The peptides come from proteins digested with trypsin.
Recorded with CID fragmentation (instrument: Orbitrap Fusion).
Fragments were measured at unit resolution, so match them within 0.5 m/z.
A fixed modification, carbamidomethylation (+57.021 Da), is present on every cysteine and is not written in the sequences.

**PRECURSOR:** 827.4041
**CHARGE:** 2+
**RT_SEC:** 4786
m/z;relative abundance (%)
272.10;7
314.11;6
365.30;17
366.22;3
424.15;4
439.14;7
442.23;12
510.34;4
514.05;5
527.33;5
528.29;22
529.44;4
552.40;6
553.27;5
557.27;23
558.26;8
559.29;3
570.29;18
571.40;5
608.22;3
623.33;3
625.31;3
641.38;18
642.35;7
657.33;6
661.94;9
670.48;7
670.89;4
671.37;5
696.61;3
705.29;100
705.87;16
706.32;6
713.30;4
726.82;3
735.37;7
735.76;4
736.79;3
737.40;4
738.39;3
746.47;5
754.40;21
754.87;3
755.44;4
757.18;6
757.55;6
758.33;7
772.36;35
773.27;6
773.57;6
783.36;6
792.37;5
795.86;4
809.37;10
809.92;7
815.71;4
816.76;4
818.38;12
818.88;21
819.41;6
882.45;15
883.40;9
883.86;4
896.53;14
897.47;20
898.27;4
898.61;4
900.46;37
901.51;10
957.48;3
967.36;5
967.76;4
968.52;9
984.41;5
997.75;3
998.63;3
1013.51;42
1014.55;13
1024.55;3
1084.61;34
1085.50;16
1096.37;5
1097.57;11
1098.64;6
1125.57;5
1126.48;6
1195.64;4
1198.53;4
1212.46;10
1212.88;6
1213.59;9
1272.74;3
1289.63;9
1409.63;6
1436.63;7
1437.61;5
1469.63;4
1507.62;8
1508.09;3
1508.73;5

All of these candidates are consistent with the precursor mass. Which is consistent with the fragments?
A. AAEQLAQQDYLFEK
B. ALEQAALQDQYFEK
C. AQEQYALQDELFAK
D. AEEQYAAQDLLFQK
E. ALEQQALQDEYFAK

E. Per candidate, the matched b and y ions number 4 for A, 10 for B, 5 for C, 2 for D and 23 for E.

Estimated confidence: 0.99
Fragment matches: b3+ = 314.11, y3+ = 365.30, y3+ 13C = 366.22, b4-H2O+ = 424.15, b4+ = 442.23, y4-H2O+ = 510.34, y4+ = 528.29, y4+ 13C = 529.44, b5-H2O+ = 552.40, b5+ = 570.29, b5+ 13C = 571.40, b6-H2O+ = 623.33, b6+ = 641.38, b6+ 13C = 642.35, y5+ = 657.33, y11-H2O++ = 661.94, y12++ = 735.37, b7-NH3+ = 737.40, b7+ = 754.40, y6+ = 772.36, y6+ 13C = 773.27, p-H2O++ = 818.38, b8+ = 882.45, y7+ = 900.46, y7+ 13C = 901.51, y8+ = 1013.51, y8+ 13C = 1014.55, y9+ = 1084.61, y9+ 13C = 1085.50, b10+ = 1126.48, y10-NH3+ = 1195.64, y10+ = 1212.46, b11+ = 1289.63, b12+ = 1436.63, b12+ 13C = 1437.61, y12+ = 1469.63, b13+ = 1507.62